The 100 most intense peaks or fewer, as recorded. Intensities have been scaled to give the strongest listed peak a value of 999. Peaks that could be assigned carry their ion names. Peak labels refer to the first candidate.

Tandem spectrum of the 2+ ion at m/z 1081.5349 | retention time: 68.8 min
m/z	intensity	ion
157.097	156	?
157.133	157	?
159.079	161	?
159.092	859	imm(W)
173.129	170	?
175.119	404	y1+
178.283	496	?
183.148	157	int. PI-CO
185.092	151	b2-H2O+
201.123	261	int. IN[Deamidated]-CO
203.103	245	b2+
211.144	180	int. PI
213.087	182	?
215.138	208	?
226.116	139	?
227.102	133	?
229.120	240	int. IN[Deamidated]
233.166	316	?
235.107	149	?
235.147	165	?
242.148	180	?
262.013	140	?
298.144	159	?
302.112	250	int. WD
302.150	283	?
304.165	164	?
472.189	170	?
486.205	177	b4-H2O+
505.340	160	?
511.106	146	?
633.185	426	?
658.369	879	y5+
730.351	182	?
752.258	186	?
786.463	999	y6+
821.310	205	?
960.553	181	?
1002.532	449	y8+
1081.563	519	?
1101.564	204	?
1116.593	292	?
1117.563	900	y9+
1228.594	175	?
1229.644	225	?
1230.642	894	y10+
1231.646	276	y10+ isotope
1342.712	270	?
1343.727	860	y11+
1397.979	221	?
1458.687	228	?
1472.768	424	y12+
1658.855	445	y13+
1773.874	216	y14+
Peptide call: TTWDWELIN[Deamidated]TN[Deamidated]KPIWSR, confident
Mods: deamidation on N9 and deamidation on N11
Chemical formula: C100H144N24O30
Theoretical neutral mass: 2161.0480 Da
Share of listed intensity explained: 56%
Bonds covered: 11 of 16
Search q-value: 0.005
Observed mass: 2161.055 Da

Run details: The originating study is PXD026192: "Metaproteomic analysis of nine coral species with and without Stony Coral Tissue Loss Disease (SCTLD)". Sample conditions: organism: Pseudodiploria clivosa; material: coral nubbin (tissue with skeleton). The enzyme used for digestion was trypsin. Note that the instrument was Orbitrap Fusion Lumos.